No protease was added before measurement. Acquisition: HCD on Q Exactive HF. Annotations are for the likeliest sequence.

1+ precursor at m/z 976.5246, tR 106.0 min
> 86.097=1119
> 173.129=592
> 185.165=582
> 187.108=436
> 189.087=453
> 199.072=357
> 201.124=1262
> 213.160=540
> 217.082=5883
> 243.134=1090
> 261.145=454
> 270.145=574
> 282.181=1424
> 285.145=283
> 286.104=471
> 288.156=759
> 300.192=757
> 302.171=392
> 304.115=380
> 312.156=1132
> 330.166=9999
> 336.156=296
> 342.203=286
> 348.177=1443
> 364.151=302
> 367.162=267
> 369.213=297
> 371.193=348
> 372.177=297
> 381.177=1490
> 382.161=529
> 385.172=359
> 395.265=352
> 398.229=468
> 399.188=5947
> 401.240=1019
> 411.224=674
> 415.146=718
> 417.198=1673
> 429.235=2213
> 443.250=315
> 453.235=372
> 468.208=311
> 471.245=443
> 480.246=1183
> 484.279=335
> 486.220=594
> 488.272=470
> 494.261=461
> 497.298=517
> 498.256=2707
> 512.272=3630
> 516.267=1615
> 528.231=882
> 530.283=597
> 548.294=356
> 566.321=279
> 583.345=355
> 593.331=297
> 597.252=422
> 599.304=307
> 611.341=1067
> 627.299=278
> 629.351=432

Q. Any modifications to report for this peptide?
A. No, none.

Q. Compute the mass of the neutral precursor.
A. 975.517 Da, i.e. (m/z − 1.00728) × 1.

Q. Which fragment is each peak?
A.
b3 330.166
b2 217.082
b5-18 498.256
b4 429.235
SISE internal 417.198
b5 516.267
y3 348.177
LVS-18 internal 282.181
SI internal 201.124
imm. L/I 86.097
y2-18 243.134
b6-18 611.341
a4 401.240
SIS internal 288.156
LVS internal 300.192
b4-18 411.224
y5-18 530.283
SI-28 internal 173.129
LV-28 internal 185.165
SIS-18 internal 270.145
LV internal 213.160
a5 488.272
y2 261.145
a2 189.087
VS internal 187.108
b6 629.351
a3 302.171
y5 548.294
y4-18 443.250
ELV internal 342.203

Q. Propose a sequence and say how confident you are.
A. {"SELVSISEL": 0.99}